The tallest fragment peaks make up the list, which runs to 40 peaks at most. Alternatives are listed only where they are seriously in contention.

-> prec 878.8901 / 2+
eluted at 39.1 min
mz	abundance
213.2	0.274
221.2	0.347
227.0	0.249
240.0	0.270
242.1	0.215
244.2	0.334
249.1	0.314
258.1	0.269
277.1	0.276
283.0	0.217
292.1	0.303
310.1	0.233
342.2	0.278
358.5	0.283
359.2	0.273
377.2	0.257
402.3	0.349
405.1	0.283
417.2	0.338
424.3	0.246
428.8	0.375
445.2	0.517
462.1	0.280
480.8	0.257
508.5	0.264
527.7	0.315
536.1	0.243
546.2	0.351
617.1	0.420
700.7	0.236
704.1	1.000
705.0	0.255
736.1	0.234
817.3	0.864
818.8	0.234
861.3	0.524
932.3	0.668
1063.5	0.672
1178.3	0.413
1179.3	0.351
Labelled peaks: 704.1 = y6, 817.3 = y7, 1063.5 = y9, 932.3 = y8, 617.1 = y5, 1178.3 = y10, 546.2 = y4, 1179.3 = y10 iso1, 221.2 = a2, 417.2 = y3, 249.1 = b2, 359.2 = b3-H2O, 377.2 = b3, 705.0 = y6 iso1
First choice: FTQDSDMDLSAEIER 0.99
Calculated mass: 1755.7621 Da | Error: +2.0 ppm | Intensity explained: 46% | Cleavages seen: 10 of 14 | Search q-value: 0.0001 | Stretches of unproven order: F1-T2, D4-S5, I13-R15

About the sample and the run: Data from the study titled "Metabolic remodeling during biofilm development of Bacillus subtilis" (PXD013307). Taxon: Bacillus subtilis subsp. subtilis NCIB 3610 = ATCC 6051 = DSM 10. Experimental condition: strain: NCIB 3610; material: pellicle biofilm cells; time: 32 h. The digest was prepared with trypsin. Fragmentation | HCD. Fragments were measured at unit resolution, so match them within 0.5 m/z.